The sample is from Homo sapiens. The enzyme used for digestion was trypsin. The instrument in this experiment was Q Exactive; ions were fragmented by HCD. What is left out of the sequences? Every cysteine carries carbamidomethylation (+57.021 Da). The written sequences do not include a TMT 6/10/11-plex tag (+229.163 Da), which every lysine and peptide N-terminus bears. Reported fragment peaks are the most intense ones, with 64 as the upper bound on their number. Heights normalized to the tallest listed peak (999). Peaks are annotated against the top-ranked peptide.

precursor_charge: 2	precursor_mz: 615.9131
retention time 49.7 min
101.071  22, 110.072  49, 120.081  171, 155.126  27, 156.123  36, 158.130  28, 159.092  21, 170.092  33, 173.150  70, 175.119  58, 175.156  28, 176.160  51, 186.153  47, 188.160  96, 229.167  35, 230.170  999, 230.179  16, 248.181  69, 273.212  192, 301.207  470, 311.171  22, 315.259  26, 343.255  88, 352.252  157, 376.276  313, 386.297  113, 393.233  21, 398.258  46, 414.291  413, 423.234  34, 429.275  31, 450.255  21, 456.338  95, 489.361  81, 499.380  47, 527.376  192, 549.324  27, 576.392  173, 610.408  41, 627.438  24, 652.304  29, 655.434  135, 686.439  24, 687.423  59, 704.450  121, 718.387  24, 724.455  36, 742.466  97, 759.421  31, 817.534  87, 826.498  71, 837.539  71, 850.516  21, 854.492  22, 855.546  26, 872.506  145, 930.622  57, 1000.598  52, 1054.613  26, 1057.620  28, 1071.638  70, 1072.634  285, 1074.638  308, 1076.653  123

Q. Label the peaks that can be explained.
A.
mz,ion
376.276,y_1
489.361,y_2
576.392,y_3
704.450,y_4
817.534,y_5
930.622,y_6
301.207,b_1
414.291,b_2
527.376,b_3
655.434,b_4
742.466,b_5
855.546,b_6
686.439,y_4-18
687.423,y_4-17
724.455,b_5-18
837.539,b_6-18
273.212,a_1
386.297,a_2
499.380,a_3
627.438,a_4
101.071,imm Q
230.170,intact tag

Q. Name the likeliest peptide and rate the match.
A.
1. ALIQSIK (99%)

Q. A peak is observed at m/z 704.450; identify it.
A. m/z 704.450 is identified as y_4, representing the last 4 residues (QSIK), charge 1+.

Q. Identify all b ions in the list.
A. b1, b2, b3, b4, b5 and b6.

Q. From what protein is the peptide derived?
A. Collagen alpha-3(VI) chain (COL6A3, P12111), residues 2378 to 2384; number of other genes with the same peptide: 1.